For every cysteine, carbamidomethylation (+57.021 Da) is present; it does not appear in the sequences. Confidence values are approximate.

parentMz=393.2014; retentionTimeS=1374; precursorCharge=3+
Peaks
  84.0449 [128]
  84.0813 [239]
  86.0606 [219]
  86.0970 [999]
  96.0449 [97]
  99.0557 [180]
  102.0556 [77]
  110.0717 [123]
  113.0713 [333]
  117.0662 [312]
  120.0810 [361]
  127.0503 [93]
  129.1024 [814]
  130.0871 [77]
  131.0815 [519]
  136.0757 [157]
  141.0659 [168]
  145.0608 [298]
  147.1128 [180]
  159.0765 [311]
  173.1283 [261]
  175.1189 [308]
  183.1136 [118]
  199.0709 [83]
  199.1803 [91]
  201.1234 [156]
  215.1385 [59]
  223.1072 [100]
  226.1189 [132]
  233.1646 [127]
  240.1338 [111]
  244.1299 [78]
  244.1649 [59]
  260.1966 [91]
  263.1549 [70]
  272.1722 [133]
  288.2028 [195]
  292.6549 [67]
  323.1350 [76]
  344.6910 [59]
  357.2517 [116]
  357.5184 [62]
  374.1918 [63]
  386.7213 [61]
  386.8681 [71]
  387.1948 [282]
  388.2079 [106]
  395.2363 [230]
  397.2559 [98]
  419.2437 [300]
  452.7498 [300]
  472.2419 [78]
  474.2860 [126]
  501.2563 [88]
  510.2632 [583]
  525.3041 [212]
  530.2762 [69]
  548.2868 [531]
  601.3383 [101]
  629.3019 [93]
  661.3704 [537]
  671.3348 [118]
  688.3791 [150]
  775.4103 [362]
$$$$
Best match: GTDDKLEMIR
Reliability: confident
Modified residues: none | Precursor mass error: +1.3 ppm | Matched intensity: 48% | Bond coverage: 9 of 9 | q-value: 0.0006 | Observed mass: 1176.582 Da
Fragment annotation: y1 (175.1189); y2 (288.2028); y3 (419.2437); y4 (548.2868); y5 (661.3704); y6++ (395.2363); y7++ (452.7498); y8++ (510.2632); y9+++ (374.1918); b2 (159.0765); y4-H2O (530.2762); y6-NH3++ (386.7213); y8-H2O++ (501.2563); b2-H2O (141.0659); a2 (131.0815); parent-H2O+++ (387.1948); int DK (244.1299); int DDKL (472.2419); imm. E-H2O (84.0449); imm. K-NH3 (84.0813); imm. L/I (86.0970); imm. E (102.0556)

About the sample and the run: Sample species: Psylliodes chrysocephalus. Sample conditions: material: whole body, adult females (pool of 4). Proteolysis was carried out with trypsin. For these measurements the instrument was Q Exactive and fragmentation was done by HCD.